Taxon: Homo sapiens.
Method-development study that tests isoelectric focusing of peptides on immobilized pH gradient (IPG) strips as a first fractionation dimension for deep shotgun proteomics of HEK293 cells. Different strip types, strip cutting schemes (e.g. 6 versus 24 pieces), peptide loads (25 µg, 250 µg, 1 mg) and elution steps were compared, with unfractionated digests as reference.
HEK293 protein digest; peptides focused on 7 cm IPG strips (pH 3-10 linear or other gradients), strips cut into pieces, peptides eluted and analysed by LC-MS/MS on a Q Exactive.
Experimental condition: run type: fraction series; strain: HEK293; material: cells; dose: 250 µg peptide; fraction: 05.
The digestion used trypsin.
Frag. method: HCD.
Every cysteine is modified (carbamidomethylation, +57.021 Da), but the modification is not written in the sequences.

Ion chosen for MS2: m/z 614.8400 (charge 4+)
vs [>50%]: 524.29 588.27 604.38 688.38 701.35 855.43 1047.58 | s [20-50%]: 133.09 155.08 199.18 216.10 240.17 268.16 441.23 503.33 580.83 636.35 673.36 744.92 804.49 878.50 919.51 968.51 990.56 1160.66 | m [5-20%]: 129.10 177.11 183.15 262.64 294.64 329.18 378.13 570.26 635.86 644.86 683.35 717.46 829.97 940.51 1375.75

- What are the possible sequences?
  PITEM(+15.99)LPGILSQLGADSLTSLRK [very strong, 99%]

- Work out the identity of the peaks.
  y1-H2O (129.10) | internal PG (155.08) | a2 (183.15) | internal SQ (216.10) | internal LPG (268.16) | internal LSQ (329.18) | internal TEM(+15.99) (378.13) | b4 (441.23) | y4 (503.33) | y10 2+ (524.29) | b5-H2O (570.26) | y11 2+ (580.83) | b5 (588.27) | y5 (604.38) | y12-H2O 2+ (635.86) | y12-NH3 2+ (636.35) | y12 2+ (644.86) | a6 (673.36) | b6-H2O (683.35) | y13 2+ (688.38) | b6 (701.35) | y6 (717.46) | y14 2+ (744.92) | y7 (804.49) | y16 2+ (829.97) | b8 (855.43) | y17 2+ (878.50) | y8 (919.51) | a9 (940.51) | b9 (968.51) | y9 (990.56) | y10 (1047.58) | y11 (1160.66) | y13 (1375.75)